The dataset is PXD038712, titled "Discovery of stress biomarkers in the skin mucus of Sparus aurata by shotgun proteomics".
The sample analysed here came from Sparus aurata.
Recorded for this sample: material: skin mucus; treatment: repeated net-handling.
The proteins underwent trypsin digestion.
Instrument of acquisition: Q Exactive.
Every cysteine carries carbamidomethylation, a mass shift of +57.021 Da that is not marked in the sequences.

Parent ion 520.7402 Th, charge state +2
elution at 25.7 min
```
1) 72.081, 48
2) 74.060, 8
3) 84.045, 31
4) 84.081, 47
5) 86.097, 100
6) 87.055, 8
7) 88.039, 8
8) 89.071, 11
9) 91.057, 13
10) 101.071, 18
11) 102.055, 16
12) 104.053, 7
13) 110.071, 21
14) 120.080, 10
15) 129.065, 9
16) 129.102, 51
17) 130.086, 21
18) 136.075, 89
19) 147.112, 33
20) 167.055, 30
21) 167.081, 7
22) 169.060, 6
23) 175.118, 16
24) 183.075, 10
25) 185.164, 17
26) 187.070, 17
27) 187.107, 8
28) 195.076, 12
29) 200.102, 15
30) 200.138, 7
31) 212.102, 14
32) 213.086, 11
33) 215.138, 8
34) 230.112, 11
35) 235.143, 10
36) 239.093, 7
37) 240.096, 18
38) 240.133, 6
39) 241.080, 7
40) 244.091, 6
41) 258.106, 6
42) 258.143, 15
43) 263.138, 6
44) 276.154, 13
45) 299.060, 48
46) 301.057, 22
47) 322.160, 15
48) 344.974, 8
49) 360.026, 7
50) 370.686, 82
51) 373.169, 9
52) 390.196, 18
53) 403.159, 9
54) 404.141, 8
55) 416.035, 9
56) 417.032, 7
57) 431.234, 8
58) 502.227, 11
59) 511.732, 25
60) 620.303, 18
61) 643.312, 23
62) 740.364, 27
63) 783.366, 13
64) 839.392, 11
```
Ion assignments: V immonium = 72.081; E-H2O immonium = 84.045; K-NH3 immonium = 84.081; N immonium = 87.055; a1 = 101.071; E immonium = 102.055; M immonium = 104.053; y1-H2O = 129.102; y1-NH3 = 130.086; Y immonium = 136.075; y1 = 147.112; a2 = 230.112; b2-H2O = 240.096; b2-NH3 = 241.080; b2 = 258.106; y2-H2O = 258.143; y2 = 276.154; y3-NH3 = 373.169; y3 = 390.196; b3-H2O = 403.159; b3-NH3 = 404.141; b4-H2O = 502.227; p-H2O++ = 511.732; y5 = 620.303; y6 = 783.366
Call: QEYVMNEK - 99%
Formula: C44H69N11O16S
Calculated mass: 1039.4644 Da
Intensity explained: 45%
Cleavages seen: 5 of 7
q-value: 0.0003
Protein match: Protein-glutamine gamma-glutamyltransferase 2 (A0A671URP0)
Protein's organism: Sparus aurata
Order not shown by the fragments: Q1-E2, V4-M5